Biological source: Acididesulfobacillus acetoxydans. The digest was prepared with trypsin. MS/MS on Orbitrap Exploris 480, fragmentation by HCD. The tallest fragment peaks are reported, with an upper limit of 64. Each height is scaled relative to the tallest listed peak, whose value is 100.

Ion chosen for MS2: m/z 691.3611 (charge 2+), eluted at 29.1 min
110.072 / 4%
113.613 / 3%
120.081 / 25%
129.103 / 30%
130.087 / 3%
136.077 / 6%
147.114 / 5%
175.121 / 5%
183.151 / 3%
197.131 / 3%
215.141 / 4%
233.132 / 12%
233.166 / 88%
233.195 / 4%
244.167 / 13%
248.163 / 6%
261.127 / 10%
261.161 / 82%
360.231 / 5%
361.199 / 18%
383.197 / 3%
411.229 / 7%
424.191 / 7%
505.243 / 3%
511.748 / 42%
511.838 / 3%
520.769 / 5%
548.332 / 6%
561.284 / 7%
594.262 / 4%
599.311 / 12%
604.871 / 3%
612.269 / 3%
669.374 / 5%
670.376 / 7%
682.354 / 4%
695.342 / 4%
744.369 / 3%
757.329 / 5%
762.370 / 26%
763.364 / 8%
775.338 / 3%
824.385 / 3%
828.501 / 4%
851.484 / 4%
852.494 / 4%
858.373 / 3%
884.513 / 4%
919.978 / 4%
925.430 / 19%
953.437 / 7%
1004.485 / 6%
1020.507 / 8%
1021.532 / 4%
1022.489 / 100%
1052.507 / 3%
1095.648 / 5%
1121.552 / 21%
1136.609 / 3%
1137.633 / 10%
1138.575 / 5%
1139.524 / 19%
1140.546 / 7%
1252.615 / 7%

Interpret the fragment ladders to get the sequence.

The precursor at m/z 691.3611 with charge 2+ has a neutral mass of 1380.708 Da.

y-ion series, C-terminus onward, starting at 19.018 (water plus a proton):
y1 147.114: +128.096 = K
y2 248.163: +101.049 = T
y3 411.229: +163.066 = Y
y5 599.311: +188.082 = possibly S + T
y6 762.370: +163.059 = Y
y7 925.430: +163.060 = Y
y8 1022.489: +97.059 = P
y9 1121.552: +99.063 = V
From the final y ion to the whole peptide (MH+): 260.16 = possibly F + L/I

b series, reading in from the N-terminus, initial value a proton (1.007):
b2 261.161: +260.154 = possibly F + L/I
b3 360.231: +99.070 = V

From these steps alone: {260.154}VPYY{188.082}YTK.

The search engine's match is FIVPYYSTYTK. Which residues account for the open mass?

- FI: calculated 260.152, observed 260.154
- ST: calculated 188.080, observed 188.082
Whole peptide: calculated 1380.697 Da, measured 1380.708.

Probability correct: 0.99
Peak assignments:
mz,ion
120.081,imm. F
129.103,y1-H2O
130.087,y1-NH3
136.077,imm. Y
147.114,y1
197.131,int. VP
233.132,int. PY-CO
233.166,a2
248.163,y2
261.127,int. PY
261.161,b2
360.231,b3
411.229,y3
424.191,int. PYY
511.748,y8++
561.284,y9++
599.311,y5
612.269,int. PYYST
682.354,precursor-H2O++
744.369,y6-H2O
762.370,y6
775.338,int. PYYSTY
925.430,y7
1004.485,y8-H2O
1022.489,y8
1121.552,y9